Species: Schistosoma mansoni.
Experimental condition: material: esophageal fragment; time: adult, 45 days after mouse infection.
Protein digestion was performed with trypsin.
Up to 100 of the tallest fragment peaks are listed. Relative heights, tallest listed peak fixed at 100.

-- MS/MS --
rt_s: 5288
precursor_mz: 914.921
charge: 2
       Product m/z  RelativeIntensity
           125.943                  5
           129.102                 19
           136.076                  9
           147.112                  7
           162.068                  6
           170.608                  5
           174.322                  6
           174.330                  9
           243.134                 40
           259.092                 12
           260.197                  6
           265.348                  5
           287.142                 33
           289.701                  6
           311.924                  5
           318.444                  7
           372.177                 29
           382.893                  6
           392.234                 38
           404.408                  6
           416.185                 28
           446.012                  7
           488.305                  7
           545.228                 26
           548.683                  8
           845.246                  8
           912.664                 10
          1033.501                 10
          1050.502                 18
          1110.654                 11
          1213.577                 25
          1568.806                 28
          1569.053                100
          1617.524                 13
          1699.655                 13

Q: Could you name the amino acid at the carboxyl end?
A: Lysine, written K.

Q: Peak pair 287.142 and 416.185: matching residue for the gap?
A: Measured gap 129.043 versus residue mass 129.043: a match to glutamate (E).

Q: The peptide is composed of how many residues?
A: Residue count: 15.

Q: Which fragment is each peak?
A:
  147.112 y1 +K
  260.197 y2 +L
  488.305 y4 +DI
  1213.577 y10
  287.142 b2 +[+42.0106]-ML
  416.185 b3 +E
  545.228 b4 +E
  129.102 y1-H2O
  372.177 internal LEE
  136.076 imm(Y)

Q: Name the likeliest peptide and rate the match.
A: [+42.0106]-MLEEAYSC[+57.0215]TVDDILK
Reliability: near certain, 99%

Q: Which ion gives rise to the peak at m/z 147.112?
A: You are looking at y1 at m/z 147.112, which corresponds to the last residue (K), charge 1+.

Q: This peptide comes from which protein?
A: Calcium-transporting ATPase (SMA1, Q27779), residues 1 to 15.

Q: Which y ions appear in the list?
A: y1, y2, y4 and y10.